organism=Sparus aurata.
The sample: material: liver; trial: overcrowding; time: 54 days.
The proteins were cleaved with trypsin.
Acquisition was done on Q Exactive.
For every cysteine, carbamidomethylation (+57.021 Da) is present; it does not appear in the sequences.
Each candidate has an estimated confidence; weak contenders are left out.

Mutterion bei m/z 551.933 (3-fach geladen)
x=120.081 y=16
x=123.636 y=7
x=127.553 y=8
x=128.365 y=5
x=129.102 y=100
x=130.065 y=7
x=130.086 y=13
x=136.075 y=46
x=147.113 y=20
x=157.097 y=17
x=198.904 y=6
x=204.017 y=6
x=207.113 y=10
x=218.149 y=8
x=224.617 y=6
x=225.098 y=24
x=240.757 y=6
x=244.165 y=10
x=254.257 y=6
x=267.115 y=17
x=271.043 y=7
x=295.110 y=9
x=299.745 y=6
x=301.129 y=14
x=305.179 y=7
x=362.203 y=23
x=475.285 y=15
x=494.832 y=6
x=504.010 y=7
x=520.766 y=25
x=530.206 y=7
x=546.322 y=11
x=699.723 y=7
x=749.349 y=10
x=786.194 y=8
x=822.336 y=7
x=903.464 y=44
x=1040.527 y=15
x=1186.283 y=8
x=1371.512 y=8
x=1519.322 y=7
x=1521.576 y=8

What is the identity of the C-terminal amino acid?
K = lysine.

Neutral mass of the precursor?
It is 1652.777 Da, since (m/z − 1.00728) × 3 gives that value.

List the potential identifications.
1) GVMYYHGGGWALGSAK (confidence 0.99)

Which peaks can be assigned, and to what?
147.11 [y1], 218.15 [y2], 305.18 [y3], 362.20 [y4], 475.29 [y5], 546.32 [y6], 903.46 [y10], 1040.53 [y11], 520.77 [y11++], 749.35 [y14++], 157.10 [b2], 130.09 [y1-NH3], 129.10 [a2], 267.12 [int MY-CO], 295.11 [int MY], 301.13 [int YH], 136.08 [imm(Y)]

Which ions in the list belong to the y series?
y1, y2, y3, y4, y5, y6, y10, y11 and y14.

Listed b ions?
b2.

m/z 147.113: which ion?
The identity of the m/z 147.113 peak is y1: the last residue (K), charge 1+.